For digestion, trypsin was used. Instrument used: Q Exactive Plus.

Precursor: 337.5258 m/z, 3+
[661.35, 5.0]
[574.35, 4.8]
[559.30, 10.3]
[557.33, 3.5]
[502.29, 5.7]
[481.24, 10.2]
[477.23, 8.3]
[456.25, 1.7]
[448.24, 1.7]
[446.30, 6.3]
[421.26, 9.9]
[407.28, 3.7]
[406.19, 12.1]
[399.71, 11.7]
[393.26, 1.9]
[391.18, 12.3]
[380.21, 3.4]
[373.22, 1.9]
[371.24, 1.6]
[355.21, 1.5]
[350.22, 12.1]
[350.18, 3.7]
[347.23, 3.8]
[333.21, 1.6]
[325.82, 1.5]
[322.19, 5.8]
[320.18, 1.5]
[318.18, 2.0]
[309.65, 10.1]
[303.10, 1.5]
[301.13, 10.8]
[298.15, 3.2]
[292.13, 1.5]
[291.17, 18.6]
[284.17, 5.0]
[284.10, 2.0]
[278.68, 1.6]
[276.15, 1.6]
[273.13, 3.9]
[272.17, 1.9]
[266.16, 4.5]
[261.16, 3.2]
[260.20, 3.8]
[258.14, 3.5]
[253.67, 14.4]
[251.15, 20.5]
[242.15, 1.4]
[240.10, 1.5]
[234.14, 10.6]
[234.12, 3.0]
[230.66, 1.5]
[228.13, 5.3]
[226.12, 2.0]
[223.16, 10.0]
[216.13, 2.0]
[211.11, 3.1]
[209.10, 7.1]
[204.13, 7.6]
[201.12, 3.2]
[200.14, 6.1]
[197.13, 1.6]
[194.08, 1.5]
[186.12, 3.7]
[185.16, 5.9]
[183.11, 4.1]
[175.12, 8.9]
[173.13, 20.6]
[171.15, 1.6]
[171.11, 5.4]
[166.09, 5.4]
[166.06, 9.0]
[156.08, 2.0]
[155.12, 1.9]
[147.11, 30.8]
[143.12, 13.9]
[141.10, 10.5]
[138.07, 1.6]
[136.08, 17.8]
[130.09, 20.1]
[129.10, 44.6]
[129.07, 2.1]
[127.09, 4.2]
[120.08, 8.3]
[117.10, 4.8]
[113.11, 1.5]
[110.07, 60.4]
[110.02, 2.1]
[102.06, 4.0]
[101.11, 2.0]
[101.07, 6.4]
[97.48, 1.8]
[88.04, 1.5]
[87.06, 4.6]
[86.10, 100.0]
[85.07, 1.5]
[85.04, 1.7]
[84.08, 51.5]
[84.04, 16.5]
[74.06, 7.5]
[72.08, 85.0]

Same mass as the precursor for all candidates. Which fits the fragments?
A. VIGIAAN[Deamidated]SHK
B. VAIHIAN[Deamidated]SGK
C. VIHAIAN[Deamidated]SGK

Select C (VIHAIAN[Deamidated]SGK). Matched fragment ions of the b and y series: 5 for A, 9 for B and 11 for C.

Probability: 99%
Assigned peaks: 72.08 imm V; 74.06 y1(2+); 84.08 imm K-17; 86.10 imm L/I; 101.11 imm K; 110.07 imm H; 129.10 y1-18; 130.09 y1-17; 147.11 y1; 185.16 a2; 186.12 y2-18; 204.13 y2; 209.10 internal HA; 223.16 internal IH-28; 251.15 internal IH; 291.17 y3; 322.19 internal IHA; 350.22 b3; 393.26 a4; 399.71 y8(2+); 406.19 y4; 421.26 b4; 456.25 y9(2+); 477.23 y5; 661.35 y7